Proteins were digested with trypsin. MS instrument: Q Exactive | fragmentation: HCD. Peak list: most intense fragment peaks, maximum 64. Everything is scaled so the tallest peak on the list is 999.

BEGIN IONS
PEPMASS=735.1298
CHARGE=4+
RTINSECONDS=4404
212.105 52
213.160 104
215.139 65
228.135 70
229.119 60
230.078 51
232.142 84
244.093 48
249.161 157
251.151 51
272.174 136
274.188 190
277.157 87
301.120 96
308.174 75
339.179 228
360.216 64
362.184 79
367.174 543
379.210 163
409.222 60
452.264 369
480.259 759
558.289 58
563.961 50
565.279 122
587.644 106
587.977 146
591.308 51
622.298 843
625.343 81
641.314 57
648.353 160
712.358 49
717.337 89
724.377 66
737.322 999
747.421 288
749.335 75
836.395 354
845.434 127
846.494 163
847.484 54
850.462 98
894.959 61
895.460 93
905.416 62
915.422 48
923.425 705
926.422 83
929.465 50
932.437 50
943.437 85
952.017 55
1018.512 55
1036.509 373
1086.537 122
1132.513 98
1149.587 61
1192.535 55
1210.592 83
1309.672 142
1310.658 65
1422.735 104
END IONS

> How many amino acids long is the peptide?
28 residues in total.

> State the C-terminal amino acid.
R, arginine.

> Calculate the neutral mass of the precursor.
Neutral mass: 2936.490 Da; formula: (m/z − 1.00728) × 4.

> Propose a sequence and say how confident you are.
ATGHIPAVVYGHKEDNVLLSVDGGEFGR
Match confidence: very high

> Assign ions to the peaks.
232.142 y2 +GR, 379.210 y3 +F, 565.279 y5 +GE, 622.298 y6 +G, 737.322 y7 +D, 836.395 y8 +V, 923.425 y9 +S, 1036.509 y10 +L, 1149.587 y11 +L, 367.174 b4, 480.259 b5 +I, 648.353 b7 +PA, 747.421 b8 +V, 846.494 b9 +V, 845.434 b16^2+, 563.961 b16^3+, 894.959 b17^2+ +V, 362.184 y3-NH3, 905.416 y9-H2O, 1018.512 y10-H2O, 212.105 b3-H2O, 339.179 a4, 452.264 a5, 213.160 VL internal, 230.078 DN internal, 244.093 GGE internal, 251.151 HI internal, 308.174 GHI internal, 409.222 TGHI internal, 895.460 b17^2+ 13C

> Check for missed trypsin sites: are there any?
1 missed, following K13.

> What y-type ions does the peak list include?
y2, y3, y5, y6, y7, y8, y9, y10 and y11.

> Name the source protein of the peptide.
Large ribosomal subunit protein bL25 (RplY, Q1Q7H1, Kuenenia stuttgartiensis), residues 24 to 51.

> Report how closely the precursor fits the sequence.
From the calculated m/z, 735.1268, an error of +4.1 ppm follows.